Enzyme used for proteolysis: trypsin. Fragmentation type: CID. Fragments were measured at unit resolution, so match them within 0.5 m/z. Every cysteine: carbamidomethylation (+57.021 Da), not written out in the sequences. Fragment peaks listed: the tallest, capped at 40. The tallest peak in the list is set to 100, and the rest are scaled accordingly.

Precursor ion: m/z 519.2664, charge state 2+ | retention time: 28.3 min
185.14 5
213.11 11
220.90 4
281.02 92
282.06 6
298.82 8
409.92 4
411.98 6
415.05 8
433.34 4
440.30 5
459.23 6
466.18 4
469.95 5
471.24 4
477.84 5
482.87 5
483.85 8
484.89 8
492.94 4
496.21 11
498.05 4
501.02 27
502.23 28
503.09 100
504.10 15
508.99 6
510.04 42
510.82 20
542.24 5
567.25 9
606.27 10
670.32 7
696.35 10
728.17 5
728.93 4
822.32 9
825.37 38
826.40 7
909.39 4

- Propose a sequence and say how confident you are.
  VLEEAGYTR (confidence 99%)

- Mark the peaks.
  {"y4": 496.21, "y5 +A": 567.25, "y6 +E": 696.35, "y7 +E": 825.37, "y8++ +L": 469.95, "b2 +VL": 213.11, "b4 +EE": 471.24, "b5 +A": 542.24, "a2": 185.14, "p-H2O++": 510.04, "y7 isotope": 826.40}

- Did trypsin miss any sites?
  Zero missed sites.